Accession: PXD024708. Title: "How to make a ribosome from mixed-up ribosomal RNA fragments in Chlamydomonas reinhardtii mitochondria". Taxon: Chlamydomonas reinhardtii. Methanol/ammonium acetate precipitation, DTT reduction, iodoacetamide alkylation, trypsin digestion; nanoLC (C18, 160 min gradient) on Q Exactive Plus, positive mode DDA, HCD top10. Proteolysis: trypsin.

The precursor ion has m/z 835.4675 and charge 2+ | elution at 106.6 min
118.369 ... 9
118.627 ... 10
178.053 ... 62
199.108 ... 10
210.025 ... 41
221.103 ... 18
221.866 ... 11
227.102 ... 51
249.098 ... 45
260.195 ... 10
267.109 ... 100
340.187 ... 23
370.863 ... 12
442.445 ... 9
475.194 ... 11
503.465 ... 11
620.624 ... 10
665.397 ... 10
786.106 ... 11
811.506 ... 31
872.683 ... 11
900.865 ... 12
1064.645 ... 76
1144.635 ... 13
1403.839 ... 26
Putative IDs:
1. EHPEIPGVPNLQVIK - 90%
Modifications: none; Calculated monoisotopic mass: 1668.9199 Da; Error: +0.3 ppm; Intensity explained: 62%; Bond coverage: 4 of 14; Source protein: Plectin/eS10 N-terminal domain-containing protein (CHLRE_09g411100v5, A8J4Q3); Stretches of unproven order: E1-H2, P3-I5, P6-V8, P9-V13, I14-K15
Marked peaks: y2+ = 260.195; y7+ = 811.506; y10+ = 1064.645; y13+ = 1403.839; b2+ = 267.109; b2-H2O+ = 249.098; b4-H2O+ = 475.194; internal PE-CO = 199.108; internal PE = 227.102; internal PEI = 340.187; internal PNLQVI = 665.397